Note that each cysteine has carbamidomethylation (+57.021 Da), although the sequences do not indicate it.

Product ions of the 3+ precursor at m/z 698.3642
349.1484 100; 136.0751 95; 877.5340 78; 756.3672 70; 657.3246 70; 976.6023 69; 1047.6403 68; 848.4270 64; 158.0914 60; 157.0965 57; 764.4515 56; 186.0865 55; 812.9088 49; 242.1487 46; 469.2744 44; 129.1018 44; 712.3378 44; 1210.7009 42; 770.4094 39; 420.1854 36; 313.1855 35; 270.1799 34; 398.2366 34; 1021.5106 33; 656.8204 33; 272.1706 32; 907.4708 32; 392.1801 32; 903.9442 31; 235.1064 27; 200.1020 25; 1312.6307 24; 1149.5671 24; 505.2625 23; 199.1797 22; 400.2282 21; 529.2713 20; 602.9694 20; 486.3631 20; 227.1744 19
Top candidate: [+43.0058]-LLQALAQYQNHLQEQPR
Assignment confidence: almost certain, 99%
Matched intensity: 63%; Source protein: Myb-binding protein 1A (MYBBP1A, Q9BQG0); Neutral mass: 2092.071 Da; Order not shown by the fragments: A6-Q7, P16-R17
Peaks accounted for: [(272.1706, "y2"), (400.2282, "y3"), (529.2713, "y4"), (657.3246, "y5"), (770.4094, "y6"), (907.4708, "y7"), (1021.5106, "y8"), (1149.5671, "y9"), (1312.6307, "y10"), (656.8204, "y10++"), (756.3672, "y12++"), (812.9088, "y13++"), (848.4270, "y14++"), (157.0965, "b1"), (270.1799, "b2"), (398.2366, "b3"), (469.2744, "b4"), (158.0914, "y1-NH3"), (712.3378, "y11-NH3++"), (903.9442, "y15-NH3++"), (129.1018, "a1"), (200.1020, "internal QA"), (242.1487, "internal LQ"), (313.1855, "internal LQA"), (420.1854, "internal QYQ"), (136.0751, "imm. Y")]

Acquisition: Biological source: Homo sapiens. The sample: run type: fraction series; strain: HEK293; material: cells; dose: 1 mg peptide; fraction: 03. enzyme=trypsin. Frag. method: HCD.